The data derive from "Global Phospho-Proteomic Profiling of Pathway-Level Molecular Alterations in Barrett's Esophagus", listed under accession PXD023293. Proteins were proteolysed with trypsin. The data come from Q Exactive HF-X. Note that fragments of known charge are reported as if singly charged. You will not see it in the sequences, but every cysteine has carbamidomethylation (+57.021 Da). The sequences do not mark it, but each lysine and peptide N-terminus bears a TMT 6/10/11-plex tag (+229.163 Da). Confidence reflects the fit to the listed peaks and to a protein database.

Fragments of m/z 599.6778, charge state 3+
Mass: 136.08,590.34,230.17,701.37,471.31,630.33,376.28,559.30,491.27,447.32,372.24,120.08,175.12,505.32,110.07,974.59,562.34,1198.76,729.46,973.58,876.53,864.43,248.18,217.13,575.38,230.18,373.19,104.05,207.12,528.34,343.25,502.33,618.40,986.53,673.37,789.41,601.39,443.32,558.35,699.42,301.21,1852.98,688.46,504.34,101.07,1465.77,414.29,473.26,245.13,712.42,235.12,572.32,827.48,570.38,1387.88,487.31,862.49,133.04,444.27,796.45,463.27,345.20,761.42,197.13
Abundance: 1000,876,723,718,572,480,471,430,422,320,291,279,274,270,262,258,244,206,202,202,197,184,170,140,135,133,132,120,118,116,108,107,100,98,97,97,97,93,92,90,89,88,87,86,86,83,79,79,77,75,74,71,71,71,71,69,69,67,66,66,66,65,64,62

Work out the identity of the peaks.
ion	m/z
y1+	175.12
y4+	502.33
y5++	301.21
y6+	729.46
y7+	876.53
y8+	973.58
b3+	491.27
b4+	590.34
b3-H2O+	473.26
b4-H2O+	572.32
a3+	463.27
a4+	562.34
PFQ internal	373.19
immonium Q	101.07
immonium H	110.07
immonium F	120.08
whole tag	230.17

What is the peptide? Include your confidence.
SSSVPHPFQVTLLR
Certainty: 99%

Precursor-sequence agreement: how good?
Theory gives m/z 599.6789; the error is then -1.8 ppm.

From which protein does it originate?
Rho guanine nucleotide exchange factor 16 (ARHGEF16, Q5VV41), residues 576 to 589.

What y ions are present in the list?
y1, y4, y5, y6, y7 and y8.

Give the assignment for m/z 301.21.
m/z 301.21 represents y5++, namely the last 5 residues (VTLLR), charge 2+.